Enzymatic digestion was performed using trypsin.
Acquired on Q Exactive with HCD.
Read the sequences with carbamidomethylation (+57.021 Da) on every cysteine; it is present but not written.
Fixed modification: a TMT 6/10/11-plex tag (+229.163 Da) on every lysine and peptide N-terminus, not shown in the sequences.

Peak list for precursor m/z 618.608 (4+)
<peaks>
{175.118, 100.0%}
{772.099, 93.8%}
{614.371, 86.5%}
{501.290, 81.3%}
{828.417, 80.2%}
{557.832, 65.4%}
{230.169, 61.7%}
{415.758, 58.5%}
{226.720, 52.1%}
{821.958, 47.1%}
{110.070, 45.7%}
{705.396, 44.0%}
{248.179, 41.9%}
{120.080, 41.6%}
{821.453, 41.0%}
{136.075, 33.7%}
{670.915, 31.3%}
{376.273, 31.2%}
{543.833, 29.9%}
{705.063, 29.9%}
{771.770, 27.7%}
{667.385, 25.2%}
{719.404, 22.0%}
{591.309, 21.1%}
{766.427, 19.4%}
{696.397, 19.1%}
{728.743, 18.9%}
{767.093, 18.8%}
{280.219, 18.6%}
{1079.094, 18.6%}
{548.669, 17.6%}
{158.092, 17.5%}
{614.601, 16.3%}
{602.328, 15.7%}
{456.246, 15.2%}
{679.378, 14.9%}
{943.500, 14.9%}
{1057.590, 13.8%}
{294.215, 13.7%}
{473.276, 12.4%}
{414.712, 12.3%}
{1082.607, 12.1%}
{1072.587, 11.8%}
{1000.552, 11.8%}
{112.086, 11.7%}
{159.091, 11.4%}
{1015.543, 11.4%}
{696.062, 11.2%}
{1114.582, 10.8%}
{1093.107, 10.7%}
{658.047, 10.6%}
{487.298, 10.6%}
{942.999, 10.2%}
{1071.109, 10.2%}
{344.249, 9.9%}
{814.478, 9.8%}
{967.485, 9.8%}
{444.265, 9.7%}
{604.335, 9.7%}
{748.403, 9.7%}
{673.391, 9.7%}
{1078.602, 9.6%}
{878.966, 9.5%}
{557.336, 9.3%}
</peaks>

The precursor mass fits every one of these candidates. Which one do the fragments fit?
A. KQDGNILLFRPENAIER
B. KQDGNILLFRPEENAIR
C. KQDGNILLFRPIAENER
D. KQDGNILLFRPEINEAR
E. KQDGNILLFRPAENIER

The peptide is KQDGNILLFRPEENAIR (B). Matching the b and y ions to the spectrum gives 17 for A, 20 for B, 16 for C, 17 for D and 16 for E.

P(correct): 99%
Ions assigned: 175.118 y1, 614.371 b7 2+, 501.290 b5 2+, 828.417 y7, 557.832 b6 2+, 230.169 intact tag, 415.758 b3 2+, 821.958 y14 2+ iso1, 705.396 b14 3+ iso1, 120.080 Imm-F, 821.453 y14 2+, 670.915 b8 2+, 705.063 b14 3+, 766.427 b16 3+, 728.743 b15 3+, 548.669 b10 3+, 158.092 y1-NH3, 602.328 y5, 679.378 y11 2+, 943.500 y16 2+ iso1, 294.215 b1 2+, 473.276 y4, 414.712 y7 2+, 112.086 Imm-R-NH3, 942.999 y16 2+, 967.485 y8-NH3, 444.265 b4 2+, 878.966 y15 2+